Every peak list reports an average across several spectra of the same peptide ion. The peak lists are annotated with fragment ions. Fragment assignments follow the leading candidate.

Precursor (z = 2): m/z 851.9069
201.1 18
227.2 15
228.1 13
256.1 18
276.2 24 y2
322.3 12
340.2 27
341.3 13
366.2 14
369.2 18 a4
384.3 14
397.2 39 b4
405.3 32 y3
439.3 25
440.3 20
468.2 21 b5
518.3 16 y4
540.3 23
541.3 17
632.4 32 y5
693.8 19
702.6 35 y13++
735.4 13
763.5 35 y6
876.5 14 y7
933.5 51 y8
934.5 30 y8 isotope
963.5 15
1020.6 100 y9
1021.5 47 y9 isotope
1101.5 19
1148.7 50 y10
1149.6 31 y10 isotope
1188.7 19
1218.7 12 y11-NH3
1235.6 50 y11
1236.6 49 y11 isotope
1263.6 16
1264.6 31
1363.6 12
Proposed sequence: Q[Gln->pyro-Glu]STPASQSGLMNIETR - confident, 99%
PTMs: cyclisation to pyroglutamate on Q1 | Formula: C69H115N21O27S | Calculated mass: 1701.7992 Da | Intensity explained: 65% | Bond coverage: 12 of 15 | Protein match: Ribosome-associated ATPase (rbbA, P37624) | Protein positions: 689-704

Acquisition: The sample analysed here came from Escherichia coli. Peptides were fragmented with HCD. Fragment masses are of low resolution, good to about 0.5 m/z.